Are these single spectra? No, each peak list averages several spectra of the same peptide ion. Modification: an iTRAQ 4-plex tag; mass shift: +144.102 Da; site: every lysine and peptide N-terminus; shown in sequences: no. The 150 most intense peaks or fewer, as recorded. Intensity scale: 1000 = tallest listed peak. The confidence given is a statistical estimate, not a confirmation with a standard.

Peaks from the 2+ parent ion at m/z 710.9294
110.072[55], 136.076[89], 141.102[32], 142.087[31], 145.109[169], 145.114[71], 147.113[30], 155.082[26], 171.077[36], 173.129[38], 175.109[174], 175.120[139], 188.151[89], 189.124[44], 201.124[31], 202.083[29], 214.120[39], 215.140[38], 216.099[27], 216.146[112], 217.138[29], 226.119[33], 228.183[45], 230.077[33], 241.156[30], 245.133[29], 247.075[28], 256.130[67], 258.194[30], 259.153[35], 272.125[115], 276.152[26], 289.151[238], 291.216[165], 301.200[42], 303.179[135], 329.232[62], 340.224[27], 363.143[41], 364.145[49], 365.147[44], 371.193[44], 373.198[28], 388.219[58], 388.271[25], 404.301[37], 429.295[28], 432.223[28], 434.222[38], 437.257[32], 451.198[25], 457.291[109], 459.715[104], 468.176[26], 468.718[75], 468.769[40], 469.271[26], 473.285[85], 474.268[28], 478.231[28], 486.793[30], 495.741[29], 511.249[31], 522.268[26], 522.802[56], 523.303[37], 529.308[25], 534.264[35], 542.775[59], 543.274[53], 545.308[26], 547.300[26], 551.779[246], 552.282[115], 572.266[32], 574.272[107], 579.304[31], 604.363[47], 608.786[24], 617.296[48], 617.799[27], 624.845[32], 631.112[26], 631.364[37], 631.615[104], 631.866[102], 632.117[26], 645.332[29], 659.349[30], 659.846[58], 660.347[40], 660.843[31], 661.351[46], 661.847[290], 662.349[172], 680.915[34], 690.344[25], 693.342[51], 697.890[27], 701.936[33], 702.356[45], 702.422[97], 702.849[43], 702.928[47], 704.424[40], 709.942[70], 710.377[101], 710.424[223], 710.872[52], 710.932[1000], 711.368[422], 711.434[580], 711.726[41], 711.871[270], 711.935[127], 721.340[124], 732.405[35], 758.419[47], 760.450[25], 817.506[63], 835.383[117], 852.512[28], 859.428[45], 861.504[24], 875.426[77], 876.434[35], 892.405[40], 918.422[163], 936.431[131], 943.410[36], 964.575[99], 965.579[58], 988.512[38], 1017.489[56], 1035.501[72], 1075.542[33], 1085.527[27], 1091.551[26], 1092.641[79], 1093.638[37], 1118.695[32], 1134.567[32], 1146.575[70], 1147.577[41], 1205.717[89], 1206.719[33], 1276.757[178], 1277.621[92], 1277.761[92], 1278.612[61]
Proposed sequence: ALQFLKEQR, probability 99%
Modified residues: only the fixed ones | Molecular formula: C59[13C]6H109N17[15N]2O16 | Intensity explained: 30% | Bonds covered: 8 of 8 | Order not fixed by the main ion series: none
Fragment matches:
175.120	y1
303.179	y2
432.223	y3
704.424	y4
817.506	y5
964.575	y6
1092.641	y7
1205.717	y8
216.146	b1
329.232	b2
457.291	b3
604.363	b4
1118.695	b7
188.151	a1
429.295	a3
701.936	parent-18^2+
702.422	parent-17^2+
710.932	parent^2+
145.109	intact tag
702.928	parent-17^2+ iso1
711.434	parent^2+ iso1
711.935	parent^2+ iso2
965.579	y6 iso1
1093.638	y7 iso1
1206.719	y8 iso1

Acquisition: Organism(s): Plasmodium falciparum. Fragmentation technique: HCD.